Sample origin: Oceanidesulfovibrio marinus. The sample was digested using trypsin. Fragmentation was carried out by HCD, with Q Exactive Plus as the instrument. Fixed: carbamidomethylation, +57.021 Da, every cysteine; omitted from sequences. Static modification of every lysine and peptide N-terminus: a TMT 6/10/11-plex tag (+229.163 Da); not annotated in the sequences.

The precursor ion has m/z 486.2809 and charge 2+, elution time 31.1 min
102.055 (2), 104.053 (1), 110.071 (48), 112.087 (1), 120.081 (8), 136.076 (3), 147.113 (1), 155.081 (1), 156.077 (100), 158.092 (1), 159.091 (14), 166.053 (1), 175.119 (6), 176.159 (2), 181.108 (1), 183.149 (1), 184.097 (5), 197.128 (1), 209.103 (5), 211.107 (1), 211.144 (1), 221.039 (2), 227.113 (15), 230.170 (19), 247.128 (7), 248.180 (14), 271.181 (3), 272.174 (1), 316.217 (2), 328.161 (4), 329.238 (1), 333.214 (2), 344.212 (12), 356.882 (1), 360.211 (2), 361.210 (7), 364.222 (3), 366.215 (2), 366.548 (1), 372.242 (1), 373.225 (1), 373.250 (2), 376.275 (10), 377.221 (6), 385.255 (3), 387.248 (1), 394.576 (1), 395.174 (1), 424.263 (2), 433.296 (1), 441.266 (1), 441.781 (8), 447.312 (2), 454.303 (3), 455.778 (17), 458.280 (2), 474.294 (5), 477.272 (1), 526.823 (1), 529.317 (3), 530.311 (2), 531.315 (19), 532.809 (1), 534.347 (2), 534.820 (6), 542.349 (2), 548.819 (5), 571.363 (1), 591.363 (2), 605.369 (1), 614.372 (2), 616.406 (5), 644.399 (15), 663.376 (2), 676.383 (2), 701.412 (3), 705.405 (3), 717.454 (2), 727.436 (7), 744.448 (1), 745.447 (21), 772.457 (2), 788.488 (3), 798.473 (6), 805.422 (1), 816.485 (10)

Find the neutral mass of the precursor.
970.547 Da, where the mass equals 2 times (m/z − 1.00728).

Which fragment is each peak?
156.077 y1, 110.071 immonium H, 745.447 b5, 230.170 whole tag, 531.315 b3, 644.399 b4, 227.113 y2, 816.485 b6, 361.210 b1, 727.436 b5-H2O, 798.473 b6-H2O, 209.103 y2-H2O, 474.294 b2, 616.406 a4, 328.161 y3, 788.488 a6, 717.454 a5, 333.214 a1, 104.053 immonium M, 477.272 prec-H2O^2

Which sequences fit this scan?
MLGITAH 0.98

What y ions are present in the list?
y1, y2 and y3.

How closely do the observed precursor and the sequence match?
The expected m/z is 486.2809, making the error 0.0 ppm.